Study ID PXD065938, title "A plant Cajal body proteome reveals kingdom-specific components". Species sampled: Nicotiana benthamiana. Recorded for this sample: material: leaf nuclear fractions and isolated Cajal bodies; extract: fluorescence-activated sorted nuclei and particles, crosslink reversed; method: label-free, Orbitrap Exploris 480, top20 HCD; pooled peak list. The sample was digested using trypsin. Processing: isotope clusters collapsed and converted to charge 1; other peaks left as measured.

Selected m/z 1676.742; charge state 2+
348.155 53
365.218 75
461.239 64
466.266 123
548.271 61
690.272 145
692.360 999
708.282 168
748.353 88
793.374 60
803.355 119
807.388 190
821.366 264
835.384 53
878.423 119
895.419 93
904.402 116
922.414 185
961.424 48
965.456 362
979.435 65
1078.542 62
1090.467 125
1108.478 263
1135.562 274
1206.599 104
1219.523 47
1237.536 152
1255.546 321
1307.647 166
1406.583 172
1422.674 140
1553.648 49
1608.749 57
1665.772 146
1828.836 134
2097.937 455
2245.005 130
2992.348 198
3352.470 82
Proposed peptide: SGESPSYLTGEFPGDYGWDTAGLSADPETFAK
Probability: 99%
Modified residues: none | Backbone bonds with an ion: 21 of 31 | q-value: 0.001 | Measured neutral mass: 3351.469 Da | Residues whose order the peaks leave open: S1-S4, P5-Y7, P13-D15, P27-E28, F30-K32
Fragment ions:
* 692.360 = y6
* 2097.937 = y20
* 965.456 = y9
* 1255.546 = b12
* 1135.562 = y11
* 821.366 = b8
* 1108.478 = b11
* 2992.348 = y28
* 807.388 = y7
* 922.414 = b9
* 708.282 = b7
* 1307.647 = y13
* 1237.536 = b12-H2O
* 1665.772 = y16
* 690.272 = b7-H2O
* 1422.674 = y14
* 1828.836 = y17
* 2245.005 = y21
* 1090.467 = b11-H2O
* 466.266 = y4
* 803.355 = b8-H2O
* 878.423 = y8
* 904.402 = b9-H2O
* 1206.599 = y12
* 3352.470 = precursor
* 365.218 = y3
* 979.435 = b10
* 461.239 = int PSYL
* 1078.542 = y10
* 793.374 = a8
* 1608.749 = y15
* 348.155 = int PSY
* 961.424 = b10-H2O